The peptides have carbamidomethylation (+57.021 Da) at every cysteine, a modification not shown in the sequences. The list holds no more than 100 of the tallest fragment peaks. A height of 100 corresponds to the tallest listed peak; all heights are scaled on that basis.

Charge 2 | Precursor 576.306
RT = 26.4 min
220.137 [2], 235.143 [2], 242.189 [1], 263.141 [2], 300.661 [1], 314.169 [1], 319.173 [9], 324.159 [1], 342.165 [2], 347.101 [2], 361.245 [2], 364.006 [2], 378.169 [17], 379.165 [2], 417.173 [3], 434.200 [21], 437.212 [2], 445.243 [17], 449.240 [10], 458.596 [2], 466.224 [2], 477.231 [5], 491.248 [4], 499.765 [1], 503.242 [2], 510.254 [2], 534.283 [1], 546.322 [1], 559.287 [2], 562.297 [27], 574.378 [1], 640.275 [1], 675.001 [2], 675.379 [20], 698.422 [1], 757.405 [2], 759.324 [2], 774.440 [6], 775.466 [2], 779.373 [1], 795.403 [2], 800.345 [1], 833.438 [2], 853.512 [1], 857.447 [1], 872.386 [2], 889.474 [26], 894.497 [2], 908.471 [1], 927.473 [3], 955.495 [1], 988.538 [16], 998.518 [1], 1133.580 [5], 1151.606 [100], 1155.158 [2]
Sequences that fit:
- YVDVLKDSGR [99%]
Formula: C50H82N14O17
Bonds covered: 7 of 9
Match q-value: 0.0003
Protein: Apolipoprotein A-I (APOA1, P02647)
Observed mass: 1150.597 Da
Residues whose order the peaks leave open: S8-R10
Peak labels:
235.14	a2
242.19	int. LK
263.14	b2
314.17	int. VDV
319.17	y3
378.17	b3
417.17	y4-NH3
434.20	y4
445.24	y8++
449.24	a4
477.23	b4
562.30	y5
675.38	y6
774.44	y7
833.44	b7
889.47	y8
988.54	y9
1151.61	precursor

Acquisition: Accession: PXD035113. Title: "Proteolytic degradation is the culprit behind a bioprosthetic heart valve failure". The sample analysed here came from Homo sapiens. The protease here was trypsin. The peptides were measured on maXis.